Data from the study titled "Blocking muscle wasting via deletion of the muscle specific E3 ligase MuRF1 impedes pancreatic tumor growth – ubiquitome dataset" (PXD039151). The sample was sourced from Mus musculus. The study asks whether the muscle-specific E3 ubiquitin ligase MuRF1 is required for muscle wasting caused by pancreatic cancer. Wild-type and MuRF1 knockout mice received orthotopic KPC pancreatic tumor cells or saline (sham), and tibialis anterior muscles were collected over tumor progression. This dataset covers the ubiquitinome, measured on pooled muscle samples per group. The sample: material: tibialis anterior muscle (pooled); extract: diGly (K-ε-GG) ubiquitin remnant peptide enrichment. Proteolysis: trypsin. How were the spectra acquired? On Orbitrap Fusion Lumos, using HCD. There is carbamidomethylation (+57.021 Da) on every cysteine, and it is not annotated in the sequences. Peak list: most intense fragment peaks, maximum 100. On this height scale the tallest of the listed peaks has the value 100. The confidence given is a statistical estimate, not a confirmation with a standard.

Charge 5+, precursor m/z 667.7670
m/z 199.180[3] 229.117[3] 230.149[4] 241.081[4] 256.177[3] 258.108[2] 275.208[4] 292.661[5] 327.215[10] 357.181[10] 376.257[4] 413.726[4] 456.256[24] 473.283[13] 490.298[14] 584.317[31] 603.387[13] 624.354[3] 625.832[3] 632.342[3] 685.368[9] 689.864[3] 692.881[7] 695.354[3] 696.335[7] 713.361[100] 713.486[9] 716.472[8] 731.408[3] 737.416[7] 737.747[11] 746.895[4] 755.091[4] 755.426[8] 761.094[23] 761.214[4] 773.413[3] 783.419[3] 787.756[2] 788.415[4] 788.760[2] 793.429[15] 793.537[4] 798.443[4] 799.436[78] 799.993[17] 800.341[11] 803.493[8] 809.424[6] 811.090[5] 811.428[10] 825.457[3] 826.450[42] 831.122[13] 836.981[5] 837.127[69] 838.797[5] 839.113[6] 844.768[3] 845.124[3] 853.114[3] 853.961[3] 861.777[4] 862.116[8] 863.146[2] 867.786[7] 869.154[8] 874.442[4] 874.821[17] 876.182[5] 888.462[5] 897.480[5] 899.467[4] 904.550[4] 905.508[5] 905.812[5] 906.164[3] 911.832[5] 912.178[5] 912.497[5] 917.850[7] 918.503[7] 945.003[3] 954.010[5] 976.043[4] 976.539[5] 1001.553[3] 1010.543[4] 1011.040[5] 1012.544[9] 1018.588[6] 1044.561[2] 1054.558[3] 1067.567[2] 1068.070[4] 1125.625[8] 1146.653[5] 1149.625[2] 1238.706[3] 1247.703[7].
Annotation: 229.117 [int(LD)], 230.149 [int(TK)], 256.177 [b2], 258.108 [int(EQ)], 275.208 [y2], 292.661 [b5(2+)], 327.215 [b3], 357.181 [b6(2+)], 376.257 [y3], 413.726 [b7(2+)], 456.256 [b4], 490.298 [y4], 584.317 [b5], 603.387 [y5], 624.354 [y11(2+)], 685.368 [a6], 692.881 [y12(2+)], 695.354 [b6-H2O], 696.335 [b6-NH3], 713.361 [b6], 716.472 [y6], 737.416 [y19(3+)], 737.747 [y19(3+) iso1], 761.094 [y20(3+)], 798.443 [a7], 799.436 [y21(3+)], 803.493 [y7], 809.424 [b7-NH3], 811.090 [b21(3+)], 811.428 [b21(3+) iso1], 826.450 [b7], 837.127 [y22(3+)], 844.768 [b22(3+)], 853.961 [b15-H2O(2+)], 874.821 [y23(3+)], 904.550 [y8], 917.850 [y24(3+)], 976.043 [b17(2+)], 976.539 [b17(2+) iso1], 1001.553 [y9-NH3], 1018.588 [y9], 1044.561 [b18(2+)], 1054.558 [b9], 1146.653 [y10], 1247.703 [y11]
Possible peptides:
* RVAEQELLDASERVQLLHTQNTSLINTKK 0.99
Chemical formula: C142H244N44O48
Calculated monoisotopic mass: 3333.8005 Da
Precursor error: -0.6 ppm
Explained intensity: 67%
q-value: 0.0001
Source protein: Myosin-4 (Myh4, Q5SX39)
Position in protein: 1704-1732
Organism: Mus musculus
Order not shown by the fragments: R1-V2, S11-L17